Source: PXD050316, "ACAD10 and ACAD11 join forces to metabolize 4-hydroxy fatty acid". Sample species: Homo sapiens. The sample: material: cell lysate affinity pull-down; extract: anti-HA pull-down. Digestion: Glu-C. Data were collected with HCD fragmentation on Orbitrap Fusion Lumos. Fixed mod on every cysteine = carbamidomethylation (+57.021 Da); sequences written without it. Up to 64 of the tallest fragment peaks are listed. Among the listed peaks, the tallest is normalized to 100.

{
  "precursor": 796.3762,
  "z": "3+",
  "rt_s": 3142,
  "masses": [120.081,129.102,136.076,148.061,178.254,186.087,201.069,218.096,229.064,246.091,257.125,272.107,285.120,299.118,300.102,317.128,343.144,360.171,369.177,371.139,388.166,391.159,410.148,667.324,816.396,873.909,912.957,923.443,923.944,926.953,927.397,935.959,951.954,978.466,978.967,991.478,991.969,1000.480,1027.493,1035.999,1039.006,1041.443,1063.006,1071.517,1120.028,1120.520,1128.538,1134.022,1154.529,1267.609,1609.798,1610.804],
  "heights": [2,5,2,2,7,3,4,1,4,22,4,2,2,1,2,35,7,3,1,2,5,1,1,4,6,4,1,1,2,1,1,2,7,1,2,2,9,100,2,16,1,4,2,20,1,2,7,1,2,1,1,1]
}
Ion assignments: 148.061 is y1+, 927.397 is y7+, 1041.443 is y8+, 1154.529 is y9+, 1267.609 is y10+, 1609.798 is y13+, 873.909 is y14++, 923.443 is y15++, 951.954 is y16++, 1000.480 is y17++, 1035.999 is y18++, 1071.517 is y19++, 1128.538 is y20++, 246.091 is b2+, 317.128 is b3+, 388.166 is b4+, 1039.006 is b19++, 991.478 is y17-H2O++, 991.969 is y17-NH3++, 1027.493 is y18-NH3++, 1063.006 is y19-NH3++, 1120.028 is y20-NH3++, 229.064 is b2-NH3+, 299.118 is b3-H2O+, 300.102 is b3-NH3+, 371.139 is b4-NH3+, 218.096 is a2+, 360.171 is a4+, 186.087 is internal NA, 257.125 is internal NAA, 391.159 is internal PGVD[+21.9819], 136.076 is imm(Y), 923.944 is y15++ isotope, 1120.520 is y20-NH3++ isotope, 1610.804 is y13+ isotope
Possible peptides:
- MNAAPGVDLTQLLNNMRSQYE and a sodium ion in place of a proton (+21.982 Da), position not fixed by the fragments - 0.90
Protein: Keratin, type I cytoskeletal 10 (KRT10, P13645); Taxon: Homo sapiens